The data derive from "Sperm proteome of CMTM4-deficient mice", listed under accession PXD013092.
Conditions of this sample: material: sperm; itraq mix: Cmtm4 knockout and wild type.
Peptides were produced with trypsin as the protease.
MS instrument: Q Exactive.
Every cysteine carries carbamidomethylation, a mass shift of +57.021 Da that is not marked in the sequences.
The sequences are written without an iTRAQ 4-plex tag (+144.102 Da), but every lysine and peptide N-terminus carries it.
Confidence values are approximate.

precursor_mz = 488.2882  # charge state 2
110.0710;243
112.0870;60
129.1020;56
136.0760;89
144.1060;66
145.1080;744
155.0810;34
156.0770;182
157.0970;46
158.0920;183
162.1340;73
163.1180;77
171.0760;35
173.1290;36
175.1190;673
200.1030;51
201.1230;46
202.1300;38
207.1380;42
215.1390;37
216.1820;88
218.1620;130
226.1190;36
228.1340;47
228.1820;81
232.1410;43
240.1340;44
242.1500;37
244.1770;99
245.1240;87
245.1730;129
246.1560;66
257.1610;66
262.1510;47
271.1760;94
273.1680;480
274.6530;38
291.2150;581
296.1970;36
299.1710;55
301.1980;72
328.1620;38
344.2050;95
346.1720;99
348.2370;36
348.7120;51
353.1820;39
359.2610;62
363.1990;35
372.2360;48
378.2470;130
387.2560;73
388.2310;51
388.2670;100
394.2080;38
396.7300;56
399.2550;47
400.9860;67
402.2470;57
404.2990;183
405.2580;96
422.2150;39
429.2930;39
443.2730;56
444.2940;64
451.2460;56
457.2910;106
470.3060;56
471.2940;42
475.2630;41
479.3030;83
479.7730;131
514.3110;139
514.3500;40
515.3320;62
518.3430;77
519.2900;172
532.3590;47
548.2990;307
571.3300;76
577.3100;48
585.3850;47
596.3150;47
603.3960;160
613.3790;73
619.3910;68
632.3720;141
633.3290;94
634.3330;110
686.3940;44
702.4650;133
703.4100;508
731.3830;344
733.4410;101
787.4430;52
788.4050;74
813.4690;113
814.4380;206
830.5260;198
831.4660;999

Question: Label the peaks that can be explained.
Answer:
112.0870  imm(R-NH3)
145.1080  whole tag
158.0920  y1-NH3
175.1190  y1
242.1500  ALG internal
245.1240  y2-NH3
245.1730  a1
262.1510  y2
273.1680  b1
344.2050  b2
346.1720  y3-NH3
363.1990  y3
429.2930  a3
457.2910  b3
479.7730  p-NH3(2+)
514.3110  b4
519.2900  y5
585.3850  a5
613.3790  b5
632.3720  y6
703.4100  y7

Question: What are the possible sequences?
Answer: QALGVTSR - 99%

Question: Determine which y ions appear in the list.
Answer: y1, y2, y3, y5, y6 and y7.

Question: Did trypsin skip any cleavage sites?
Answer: Zero.